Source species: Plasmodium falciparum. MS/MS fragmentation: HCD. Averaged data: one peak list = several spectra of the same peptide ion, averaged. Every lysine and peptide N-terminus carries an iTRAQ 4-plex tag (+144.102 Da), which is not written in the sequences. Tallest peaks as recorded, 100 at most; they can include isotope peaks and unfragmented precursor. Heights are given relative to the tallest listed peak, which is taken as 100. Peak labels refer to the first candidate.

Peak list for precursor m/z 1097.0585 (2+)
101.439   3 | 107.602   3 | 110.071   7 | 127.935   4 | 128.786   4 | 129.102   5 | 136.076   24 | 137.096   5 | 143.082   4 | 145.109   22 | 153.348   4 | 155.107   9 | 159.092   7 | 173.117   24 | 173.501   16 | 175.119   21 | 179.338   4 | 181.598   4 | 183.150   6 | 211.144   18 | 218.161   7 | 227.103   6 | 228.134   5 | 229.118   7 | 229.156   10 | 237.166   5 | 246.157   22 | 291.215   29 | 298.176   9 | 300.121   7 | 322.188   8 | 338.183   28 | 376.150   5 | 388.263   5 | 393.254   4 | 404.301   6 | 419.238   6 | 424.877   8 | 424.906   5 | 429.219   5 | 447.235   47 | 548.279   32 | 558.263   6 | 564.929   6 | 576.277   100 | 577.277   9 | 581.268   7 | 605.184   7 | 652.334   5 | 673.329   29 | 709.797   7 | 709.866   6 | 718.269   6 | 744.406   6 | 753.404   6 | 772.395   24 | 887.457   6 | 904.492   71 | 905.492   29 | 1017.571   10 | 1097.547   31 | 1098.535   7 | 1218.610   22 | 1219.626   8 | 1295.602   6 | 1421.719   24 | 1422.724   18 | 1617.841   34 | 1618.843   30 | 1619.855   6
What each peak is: 175.12 (y1 +R) | 338.18 (y2 +Y) | 581.27 (y4 +NE) | 904.49 (y7 +PII) | 1017.57 (y8 +L) | 1421.72 (y10 +W(ox)W(ox)) | 1617.84 (y12 +PV) | 246.16 (b1 +T) | 447.24 (b3 +SN) | 576.28 (b4 +E) | 673.33 (b5 +P) | 772.40 (b6 +V) | 887.46 (y7-NH3) | 429.22 (b3-H2O) | 558.26 (b4-H2O) | 218.16 (a1) | 419.24 (a3) | 548.28 (a4) | 744.41 (a6) | 183.15 (int(LP-CO)) | 211.14 (int(LP)) | 227.10 (int(EP)) | 228.13 (int(IN)) | 136.08 (Imm-Y) | 159.09 (Imm-W) | 145.11 (cleaved tag) | 577.28 (b4 M+1) | 905.49 (y7 M+1) | 1422.72 (y10 M+1) | 1618.84 (y12 M+1) | 1619.86 (y12 M+2)
Potential peptides:
* TSNEPVW(ox)W(ox)LPIINEYR | 99%
Modified residues: oxidation on W7 and oxidation on W8; Calculated monoisotopic mass: 2192.1024 Da; Bonds covered: 10 of 15; Taxon: Plasmodium falciparum; Order not shown by the fragments: S2-N3, P10-I12, N13-E14